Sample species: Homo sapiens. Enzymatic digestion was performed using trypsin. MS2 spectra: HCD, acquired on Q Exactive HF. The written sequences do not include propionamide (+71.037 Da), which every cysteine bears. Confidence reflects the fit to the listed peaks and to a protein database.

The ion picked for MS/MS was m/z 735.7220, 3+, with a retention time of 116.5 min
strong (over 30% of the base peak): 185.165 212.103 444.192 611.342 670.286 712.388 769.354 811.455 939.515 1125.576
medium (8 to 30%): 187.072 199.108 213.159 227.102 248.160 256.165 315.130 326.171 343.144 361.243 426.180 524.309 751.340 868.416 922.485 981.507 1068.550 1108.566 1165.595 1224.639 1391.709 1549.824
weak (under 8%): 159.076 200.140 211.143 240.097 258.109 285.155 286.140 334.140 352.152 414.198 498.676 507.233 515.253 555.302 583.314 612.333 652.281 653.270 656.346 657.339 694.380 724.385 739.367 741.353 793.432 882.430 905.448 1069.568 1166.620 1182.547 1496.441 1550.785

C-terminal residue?
Lysine, symbol K.

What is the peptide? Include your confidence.
LVPNMTPEVVGEQVTSYLTK - secure

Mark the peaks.
712.39 -> y6+, 1125.58 -> y10+, 444.19 -> internal-PNMT, 185.17 -> a2+, 811.46 -> y7+, 212.10 -> internal-PN, 670.29 -> internal-PNMTPE, 611.34 -> y5+, 939.52 -> y8+, 343.14 -> internal-PNM, 248.16 -> y2+, 227.10 -> internal-PE, 187.07 -> internal-GE, 256.17 -> internal-VVG, 326.17 -> internal-PEV, 1068.55 -> y9+, 361.24 -> y3+, 1549.82 -> y14+, 199.11 -> internal-TP, 213.16 -> b2+, 922.49 -> y8-NH3+, 315.13 -> internal-GEQ, 981.51 -> b9+, 524.31 -> y4+, 1224.64 -> y11+, 1108.57 -> y10-NH3+, 882.43 -> b8+, 159.08 -> internal-GE-CO, 656.35 -> b6+, 414.20 -> internal-VGEQ, 258.11 -> internal-EQ, 240.10 -> internal-EQ-H2O, 352.15 -> internal-TSY, 334.14 -> internal-TSY-H2O, 694.38 -> y6-H2O+, 555.30 -> b5+, 286.14 -> internal-VGE

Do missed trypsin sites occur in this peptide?
Missed cleavages: none.

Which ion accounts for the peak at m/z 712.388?
At m/z 712.388 the ion is y6+, which denotes the last 6 residues (TSYLTK), charge 1+.

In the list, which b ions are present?
b2, b5, b6, b8 and b9.